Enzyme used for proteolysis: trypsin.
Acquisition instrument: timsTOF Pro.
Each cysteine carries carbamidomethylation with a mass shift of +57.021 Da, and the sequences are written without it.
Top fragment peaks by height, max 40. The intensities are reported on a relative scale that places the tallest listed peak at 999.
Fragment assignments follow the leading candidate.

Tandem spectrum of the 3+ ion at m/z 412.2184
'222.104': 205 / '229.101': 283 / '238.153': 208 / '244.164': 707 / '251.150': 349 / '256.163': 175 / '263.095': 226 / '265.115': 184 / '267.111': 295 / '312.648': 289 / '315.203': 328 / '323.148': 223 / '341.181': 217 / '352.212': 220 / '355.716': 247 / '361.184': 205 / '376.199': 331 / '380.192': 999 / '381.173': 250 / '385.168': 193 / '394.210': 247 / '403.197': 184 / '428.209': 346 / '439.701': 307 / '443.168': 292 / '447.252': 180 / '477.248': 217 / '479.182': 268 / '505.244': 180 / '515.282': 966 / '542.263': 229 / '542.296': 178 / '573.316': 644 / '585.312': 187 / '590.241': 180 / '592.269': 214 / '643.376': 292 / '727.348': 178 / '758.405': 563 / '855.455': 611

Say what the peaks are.
y2 (244.164), y3 (315.203), y5 (515.282), y6 (643.376), y7 (758.405), y8 (855.455), b2 (251.150), b3 (380.192), b4 (477.248), b5 (592.269), internal PDK (341.181)

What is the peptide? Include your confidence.
LHEPDKAEAPK
Confidence: very strong, 99%
Not ruled out: none

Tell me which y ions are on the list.
y2, y3, y5, y6, y7 and y8.